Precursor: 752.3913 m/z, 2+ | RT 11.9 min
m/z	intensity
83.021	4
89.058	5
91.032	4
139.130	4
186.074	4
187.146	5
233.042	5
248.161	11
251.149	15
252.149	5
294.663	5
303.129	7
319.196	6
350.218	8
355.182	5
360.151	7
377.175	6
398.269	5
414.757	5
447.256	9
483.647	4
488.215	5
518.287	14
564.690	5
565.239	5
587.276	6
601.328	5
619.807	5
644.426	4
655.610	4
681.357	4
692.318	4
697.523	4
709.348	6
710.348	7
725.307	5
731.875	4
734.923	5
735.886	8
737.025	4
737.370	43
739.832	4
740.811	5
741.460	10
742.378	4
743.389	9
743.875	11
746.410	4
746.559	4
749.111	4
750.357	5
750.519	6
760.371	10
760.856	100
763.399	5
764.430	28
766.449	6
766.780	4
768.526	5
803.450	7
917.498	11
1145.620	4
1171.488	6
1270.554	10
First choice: SGGTGQVNTALAGAATK [almost certain, 99%]
Chemical formula: C61H106N20O24 | Calculated monoisotopic mass: 1502.7689 Da | Precursor mass error: -0.6 ppm | Share of listed intensity explained: 20% | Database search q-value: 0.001 | Protein's organism: Equus caballus | Observed mass: 1502.768 Da
Matched peaks:
83.021	4	none
89.058	5	none
91.032	4	none
139.130	4	none
186.074	4	none
187.146	5	none
233.042	5	none
248.161	11	y2
251.149	15	none
252.149	5	none
294.663	5	none
303.129	7	b4
319.196	6	y3
350.218	8	none
355.182	5	none
360.151	7	b5
377.175	6	none
398.269	5	none
414.757	5	none
447.256	9	y5
483.647	4	none
488.215	5	b6
518.287	14	y6
564.690	5	none
565.239	5	none
587.276	6	b7
601.328	5	y13^2
619.807	5	none
644.426	4	none
655.610	4	none
681.357	4	none
692.318	4	none
697.523	4	none
709.348	6	none
710.348	7	none
725.307	5	none
731.875	4	none
734.923	5	none
735.886	8	none
737.025	4	none
737.370	43	none
739.832	4	none
740.811	5	none
741.460	10	none
742.378	4	none
743.389	9	parent-H2O^2
743.875	11	parent-NH3^2
746.410	4	none
746.559	4	none
749.111	4	none
750.357	5	none
750.519	6	none
760.371	10	none
760.856	100	none
763.399	5	none
764.430	28	none
766.449	6	none
766.780	4	none
768.526	5	none
803.450	7	y9
917.498	11	y10
1145.620	4	none
1171.488	6	none
1270.554	10	none

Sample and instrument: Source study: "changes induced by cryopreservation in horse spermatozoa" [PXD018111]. The sample originates from Equus caballus. Sample conditions: material: spermatozoa; method: UHPLC-Q-TOF MS/MS, positive mode. The protease here was trypsin. Fragmentation was done with CID.